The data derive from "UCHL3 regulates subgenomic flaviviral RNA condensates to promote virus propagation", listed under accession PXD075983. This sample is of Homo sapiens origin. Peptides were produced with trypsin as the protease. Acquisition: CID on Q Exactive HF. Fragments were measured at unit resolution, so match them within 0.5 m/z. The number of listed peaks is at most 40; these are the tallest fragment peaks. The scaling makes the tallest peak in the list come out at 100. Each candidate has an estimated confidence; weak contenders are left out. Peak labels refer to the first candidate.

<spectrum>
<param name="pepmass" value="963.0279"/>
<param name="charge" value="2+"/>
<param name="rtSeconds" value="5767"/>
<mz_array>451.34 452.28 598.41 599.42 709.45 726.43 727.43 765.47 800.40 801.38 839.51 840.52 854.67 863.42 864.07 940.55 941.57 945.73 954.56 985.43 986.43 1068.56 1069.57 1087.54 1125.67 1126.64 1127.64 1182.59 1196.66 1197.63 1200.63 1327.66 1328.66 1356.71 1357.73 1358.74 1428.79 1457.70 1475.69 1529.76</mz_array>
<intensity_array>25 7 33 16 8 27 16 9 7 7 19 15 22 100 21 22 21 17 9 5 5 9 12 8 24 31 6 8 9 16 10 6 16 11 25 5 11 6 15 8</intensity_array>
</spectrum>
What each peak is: 451.34: y1; 452.28: y1 isotope; 598.41: y2; 599.42: y2 isotope; 709.45: y3-17; 726.43: y3; 727.43: y3 isotope; 800.40: b8; 839.51: y4; 863.42: y13^2+; 940.55: y5; 985.43: b10; 1068.56: y6; 1069.57: b11-17; 1125.67: y7; 1182.59: b12-17; 1196.66: y8; 1327.66: b13; 1356.71: y9; 1457.70: b14-17
Candidates:
1. LSPVTAC(+57.02)AGQTLQFK(+304.21) (99%)
PTMs: carbamidomethylation on C7 and a TMTpro tag on K15
Formula: C79[13C]7H142N20[15N]2O25S
Mass error: -0.0 ppm
Intensity explained: 57%
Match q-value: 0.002
Protein: NHL repeat-containing protein 2 (NHLRC2, Q8NBF2)
Location: 603-617